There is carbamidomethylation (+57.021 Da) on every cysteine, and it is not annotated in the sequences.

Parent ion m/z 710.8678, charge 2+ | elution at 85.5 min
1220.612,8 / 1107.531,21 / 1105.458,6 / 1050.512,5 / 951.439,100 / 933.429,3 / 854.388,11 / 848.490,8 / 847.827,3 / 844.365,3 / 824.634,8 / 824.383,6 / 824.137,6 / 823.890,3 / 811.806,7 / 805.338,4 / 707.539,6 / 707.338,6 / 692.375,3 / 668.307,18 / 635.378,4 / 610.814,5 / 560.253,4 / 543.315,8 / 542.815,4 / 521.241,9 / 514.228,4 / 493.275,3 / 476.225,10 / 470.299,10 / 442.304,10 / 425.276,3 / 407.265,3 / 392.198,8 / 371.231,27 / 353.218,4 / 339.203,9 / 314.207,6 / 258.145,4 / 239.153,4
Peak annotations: 392.198 is y4, 521.241 is y5 +E, 668.307 is y6 +F, 854.388 is y7 +W, 951.439 is y8 +P, 476.225 is y8++, 1050.512 is y9 +V, 1107.531 is y10 +G, 1220.612 is y11 +L, 610.814 is y11++, 314.207 is b3 +SIL, 371.231 is b4 +G, 470.299 is b5 +V, 933.429 is y8-H2O, 353.218 is b4-H2O, 442.304 is a5, 560.253 is int(PWFE)
Candidate: SILGVPWFEMGGK (99%)
Formula: C67H101N15O17S
Calculated monoisotopic mass: 1419.7221 Da
Mass error: -0.7 ppm
Share of listed intensity explained: 69%
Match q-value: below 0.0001
Measured neutral mass: 1419.721 Da
Order taken from the database: S1-I2, M10-K13

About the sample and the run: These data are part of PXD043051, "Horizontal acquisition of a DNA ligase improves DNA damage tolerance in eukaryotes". The sample under study is from Adineta vaga. Sample details: material: whole animal soluble protein extract. Proteins were proteolysed with trypsin. The instrument in this experiment was timsTOF Pro.